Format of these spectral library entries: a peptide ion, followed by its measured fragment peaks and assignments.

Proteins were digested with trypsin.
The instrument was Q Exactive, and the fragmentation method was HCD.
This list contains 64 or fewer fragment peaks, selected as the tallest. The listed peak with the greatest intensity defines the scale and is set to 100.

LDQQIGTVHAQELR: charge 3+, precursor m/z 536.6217
120.081 70
129.102 54
130.086 20
136.076 61
143.118 36 internal-IG-CO
147.113 26
158.093 22 y1-NH3+
159.077 20 internal-GT
169.097 18
171.113 21 internal-IG
173.092 37
175.119 95 y1+
183.112 51
187.108 25
197.129 17
200.140 24
201.087 23
201.123 41 a2+
204.134 25
214.156 19 internal-QI-CO
228.134 39
229.117 39 b2+
240.098 32
242.149 40 internal-QI
243.147 17
244.092 31 internal-DQ
256.093 18
288.203 63 y2+
310.177 21
333.188 26
372.151 31 internal-DQQ
377.204 43 y6++
381.217 20
421.257 32
426.740 20 y7++
451.272 28
454.584 21
483.293 97
485.238 19 b4+
489.161 28
496.769 19 b9++
505.235 42
505.773 100 y9++
520.289 22
527.297 18 y4-H2O+
545.305 29 y4+
562.315 57 y10++
616.341 65 y5+
617.832 66 y11-NH3++
673.358 21
681.374 22 y12-H2O++
681.866 37 y12-NH3++
682.361 38 y12-NH3++ 13C
685.422 43
703.411 42
747.893 27 y13++
753.398 80 y6+
760.436 22
798.482 36
803.465 25
852.475 18 y7+
871.521 30
1010.538 66 y9+
1123.635 21 y10+
Certainty: very high

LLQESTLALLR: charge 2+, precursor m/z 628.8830
96.777 10
101.071 79 imm(Q)
120.081 57
129.102 29
136.076 56
141.066 12
143.118 26
147.113 11
169.133 15
171.113 34
171.149 12
175.107 21
175.119 45 y1+
187.143 11
197.128 14
199.180 94 a2+
200.139 12
201.123 16
215.139 11
216.098 11
226.082 24
227.175 36 b2+
228.134 19
239.176 14
242.149 22
242.185 12
243.131 14
244.093 41
258.108 22
274.187 18
279.097 16
284.196 19
288.203 57 y2+
313.222 27
316.126 11
327.204 11
341.218 100
345.213 24
355.234 22 b3+
361.149 13
389.146 12
398.241 12
401.287 21 y3+
409.279 12
426.307 60
454.302 37
458.298 20
472.324 42 y4+
483.331 10
506.793 81 y9-H2O++
531.285 14
543.300 15
551.272 10
556.215 13
585.407 20 y5+
610.396 10
686.457 23 y6+
730.391 28
773.486 63 y7+
804.369 14
900.514 27
902.530 81 y8+
1013.583 25
1030.588 72 y9+
Certainty: very high

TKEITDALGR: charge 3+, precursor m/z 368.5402
84.045 17 imm(E-H2O)
84.081 20 imm(K-NH3)
86.097 99 imm(L/I)
87.080 10
88.040 8 imm(D)
96.774 15
98.097 10
101.071 100
102.055 15 imm(E)
107.050 11
112.087 6 imm(R-NH3)
120.081 8
129.102 18
136.076 26
143.118 43
147.044 7
156.077 22
157.133 6
158.092 9 y1-NH3+
159.076 6
170.092 7
175.119 61 y1+
185.128 6
186.123 16
193.097 6
198.087 27
201.123 34
215.114 16 y2-NH3+
222.644 6
229.118 21
230.150 12 b2+
232.140 65 y2+
235.144 6
243.109 25
265.606 6
266.150 9 y5++
276.166 7
312.177 8
322.188 28
345.224 41 y3+
351.166 9
379.209 53
380.690 7
395.203 16
402.199 6
416.261 35 y4+
425.263 11
438.203 7
472.277 8 b4+
474.269 7
480.260 12
492.293 39
508.287 49
520.283 8
521.288 18
530.205 9
531.288 31 y5+
540.289 12
589.307 27
601.309 12
606.335 36
637.328 25
688.349 7 b6+
760.378 7
Certainty: very high